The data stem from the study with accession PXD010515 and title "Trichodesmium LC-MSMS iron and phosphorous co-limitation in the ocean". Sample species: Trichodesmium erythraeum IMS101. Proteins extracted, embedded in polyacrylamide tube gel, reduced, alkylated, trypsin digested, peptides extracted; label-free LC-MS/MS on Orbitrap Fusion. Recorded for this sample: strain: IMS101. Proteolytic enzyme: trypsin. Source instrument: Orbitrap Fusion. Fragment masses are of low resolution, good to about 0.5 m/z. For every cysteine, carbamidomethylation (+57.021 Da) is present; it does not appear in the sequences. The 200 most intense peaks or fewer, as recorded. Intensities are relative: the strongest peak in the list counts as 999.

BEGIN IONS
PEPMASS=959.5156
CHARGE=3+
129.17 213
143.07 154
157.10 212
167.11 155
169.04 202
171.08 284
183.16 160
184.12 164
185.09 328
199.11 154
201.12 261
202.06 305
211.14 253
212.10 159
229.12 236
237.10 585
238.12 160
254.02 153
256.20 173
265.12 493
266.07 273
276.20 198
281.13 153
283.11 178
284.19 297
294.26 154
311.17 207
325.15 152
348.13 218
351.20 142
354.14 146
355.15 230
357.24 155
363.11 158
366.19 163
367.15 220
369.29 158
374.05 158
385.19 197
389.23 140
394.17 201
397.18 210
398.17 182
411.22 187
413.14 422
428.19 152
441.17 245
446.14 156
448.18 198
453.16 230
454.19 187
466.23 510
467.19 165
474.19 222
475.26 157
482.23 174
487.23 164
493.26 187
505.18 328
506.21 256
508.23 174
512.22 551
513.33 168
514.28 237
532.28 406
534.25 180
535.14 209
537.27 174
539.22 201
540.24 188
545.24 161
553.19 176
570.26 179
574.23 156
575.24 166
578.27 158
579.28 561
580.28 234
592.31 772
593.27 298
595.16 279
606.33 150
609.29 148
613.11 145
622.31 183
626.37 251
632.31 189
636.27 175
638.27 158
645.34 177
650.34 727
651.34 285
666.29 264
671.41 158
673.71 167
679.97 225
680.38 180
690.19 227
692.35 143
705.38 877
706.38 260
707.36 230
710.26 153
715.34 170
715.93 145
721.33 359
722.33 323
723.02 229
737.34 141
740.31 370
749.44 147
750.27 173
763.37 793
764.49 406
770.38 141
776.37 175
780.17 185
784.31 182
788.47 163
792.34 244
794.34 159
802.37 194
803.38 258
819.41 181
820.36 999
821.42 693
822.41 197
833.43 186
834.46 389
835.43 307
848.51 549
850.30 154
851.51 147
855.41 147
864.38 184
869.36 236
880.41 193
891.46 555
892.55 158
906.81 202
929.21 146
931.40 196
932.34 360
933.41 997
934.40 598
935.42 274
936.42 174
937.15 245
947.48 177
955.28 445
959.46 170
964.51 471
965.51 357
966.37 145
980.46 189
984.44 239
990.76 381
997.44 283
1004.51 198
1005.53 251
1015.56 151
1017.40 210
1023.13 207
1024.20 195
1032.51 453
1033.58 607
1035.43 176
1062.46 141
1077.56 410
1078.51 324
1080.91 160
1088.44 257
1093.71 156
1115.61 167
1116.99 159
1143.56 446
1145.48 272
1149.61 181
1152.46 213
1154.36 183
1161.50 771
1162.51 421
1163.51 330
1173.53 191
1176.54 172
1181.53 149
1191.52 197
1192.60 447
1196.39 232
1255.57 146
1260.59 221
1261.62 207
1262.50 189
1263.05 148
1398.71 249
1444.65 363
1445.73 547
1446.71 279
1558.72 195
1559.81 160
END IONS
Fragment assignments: 143.07 -> a2, 171.08 -> b2, 276.20 -> y2, 487.23 -> y4-H2O, 505.18 -> y4, 574.23 -> y5-H2O or b7-H2O, 592.31 -> b7 or y5, 705.38 -> y6, 706.38 -> y6 isotope, 802.37 -> b9-H2O or y7-H2O, 820.36 -> y7, 891.46 -> b10, 892.55 -> b10 isotope, 933.41 -> y8, 934.40 -> y8 isotope, 937.15 -> y17 2+, 1004.51 -> b11, 1032.51 -> y9, 1077.56 -> b22-H2O 2+, 1143.56 -> y21 2+ or b23 2+, 1161.50 -> y10, 1162.51 -> y10 isotope, 1260.59 -> y11, 1261.62 -> y11 isotope, 1444.65 -> y13, 1558.72 -> y14, 1559.81 -> y14 isotope
First choice: AVAPPVGDIAISNINPSVEVIDLSTQEK
Confidence in the match: almost certain
Mods: none | Formula: C126H210N32O44 | Monoisotopic mass: 2875.5179 Da | Explained intensity: 21% | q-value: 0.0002 | Taxon: Trichodesmium erythraeum | Precursor neutral mass: 2875.525 Da | Residues the ladder does not order: A1-V2, A3-A10, S12-I14, P16-S17, L23-S24, T25-Q26, E27-K28